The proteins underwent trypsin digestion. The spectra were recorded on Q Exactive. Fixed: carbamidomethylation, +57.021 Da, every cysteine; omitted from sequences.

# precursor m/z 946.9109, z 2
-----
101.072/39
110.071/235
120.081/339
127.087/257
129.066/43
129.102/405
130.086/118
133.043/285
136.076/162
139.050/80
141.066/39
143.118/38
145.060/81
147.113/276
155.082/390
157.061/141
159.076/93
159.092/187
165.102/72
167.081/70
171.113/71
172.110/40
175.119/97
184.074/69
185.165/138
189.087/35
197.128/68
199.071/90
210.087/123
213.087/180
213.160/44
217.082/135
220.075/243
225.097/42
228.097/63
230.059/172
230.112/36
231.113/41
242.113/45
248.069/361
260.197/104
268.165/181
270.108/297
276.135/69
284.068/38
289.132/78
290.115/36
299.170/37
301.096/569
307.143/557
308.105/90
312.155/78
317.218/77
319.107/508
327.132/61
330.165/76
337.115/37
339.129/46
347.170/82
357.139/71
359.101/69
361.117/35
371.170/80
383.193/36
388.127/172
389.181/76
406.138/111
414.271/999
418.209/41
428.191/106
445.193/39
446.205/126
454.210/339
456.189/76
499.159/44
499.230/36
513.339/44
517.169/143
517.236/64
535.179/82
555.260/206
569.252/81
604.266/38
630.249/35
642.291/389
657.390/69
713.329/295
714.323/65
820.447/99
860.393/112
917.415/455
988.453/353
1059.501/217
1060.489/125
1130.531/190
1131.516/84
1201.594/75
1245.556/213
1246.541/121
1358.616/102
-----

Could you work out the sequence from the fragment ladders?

The precursor has m/z 946.9109 and charge 2+, which gives a neutral mass of 1891.807 Da.

Series: y; read from: C-terminus; start: water plus a proton (19.018):
y1 147.113: +128.095 = K
y2 307.143: +160.030 = C(+57.02)
y3 454.210: +147.067 = F
y4 555.260: +101.050 = T
y5 642.291: +87.031 = S
y6 713.329: +71.038 = A
y7 860.393: +147.064 = F
y8 917.415: +57.022 = G
y9 988.453: +71.038 = A
y10 1059.501: +71.048 = A
y11 1130.531: +71.030 = A
y12 1245.556: +115.025 = D
Intact peptide (MH+) less the final y ion: 647.26 = a stretch that the mass alone does not identify

b series from the N-terminal end, starting value H+ (1.007):
b2 248.069: +247.062 = perhaps C(+57.02) + S (order unknown)
b3 319.107: +71.038 = A
b4 406.138: +87.031 = S
b5 535.179: +129.041 = E

Between the cleavages of b 535.179 and y 1245.556, by the precursor mass: 113.09 = L/I

These singly charged ions give only part of the sequence: [247.062 Da]ASELDAAAGFASTFCK. Mass does not tell L from I, so L stands for either.

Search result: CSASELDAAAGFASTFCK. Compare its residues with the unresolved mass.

Gap 247.062 -> C(cam)S (247.063)
Calculated mass 1891.808 Da; observed 1891.807 Da.

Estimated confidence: 0.99
Peak identities: 101.07 is AG-CO internal, 120.08 is Imm-F, 129.07 is AG internal, 129.10 is y1-H2O, 130.09 is y1-NH3, 133.04 is a1, 141.07 is SA-H2O internal, 147.11 is y1, 159.08 is SA internal, 189.09 is ST internal, 199.07 is SE-H2O internal, 217.08 is SE internal, 220.08 is a2, 230.06 is b2-H2O, 248.07 is b2, 276.14 is AGF internal, 289.13 is y2-H2O, 290.12 is y2-NH3, 301.10 is b3-H2O, 307.14 is y2, 308.11 is FC internal, 312.16 is SEL-H2O internal, 319.11 is b3, 330.17 is SEL internal, 347.17 is AAGF internal, 388.13 is b4-H2O, 406.14 is b4, 445.19 is SELD internal, 454.21 is y3, 517.17 is b5-H2O, 535.18 is b5, 555.26 is y4, 630.25 is b6-H2O, 642.29 is y5, 713.33 is y6, 860.39 is y7, 917.42 is y8, 988.45 is y9, 1059.50 is y10, 1130.53 is y11, 1245.56 is y12